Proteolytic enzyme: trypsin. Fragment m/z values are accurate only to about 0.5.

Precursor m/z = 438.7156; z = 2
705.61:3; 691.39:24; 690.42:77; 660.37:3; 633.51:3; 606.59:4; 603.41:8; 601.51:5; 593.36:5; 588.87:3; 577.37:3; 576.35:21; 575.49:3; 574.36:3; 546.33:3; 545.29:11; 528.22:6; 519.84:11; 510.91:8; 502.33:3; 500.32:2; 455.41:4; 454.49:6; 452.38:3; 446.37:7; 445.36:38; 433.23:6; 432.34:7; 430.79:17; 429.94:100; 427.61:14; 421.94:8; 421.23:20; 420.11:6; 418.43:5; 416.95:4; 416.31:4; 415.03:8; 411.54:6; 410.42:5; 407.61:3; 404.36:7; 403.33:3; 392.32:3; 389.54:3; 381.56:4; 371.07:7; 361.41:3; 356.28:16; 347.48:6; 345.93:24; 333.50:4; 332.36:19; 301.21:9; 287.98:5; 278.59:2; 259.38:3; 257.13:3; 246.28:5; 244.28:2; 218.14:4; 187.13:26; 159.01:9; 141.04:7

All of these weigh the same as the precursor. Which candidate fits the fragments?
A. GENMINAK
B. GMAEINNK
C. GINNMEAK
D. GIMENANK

Option A. Matched b and y ions per candidate: 11 for A, 4 for B, 3 for C and 7 for D.

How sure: very strong
Peak annotations:
a2: 159.01
b2: 187.13
y2: 218.14
b3: 301.21
y3: 332.36
y6++: 345.93
precursor-H2O++: 429.94
b4: 432.34
y4: 445.36
y4 M+1: 446.37
b5: 545.29
b5 M+1: 546.33
y5: 576.35
y5 M+1: 577.37
y6: 690.42
y6 M+1: 691.39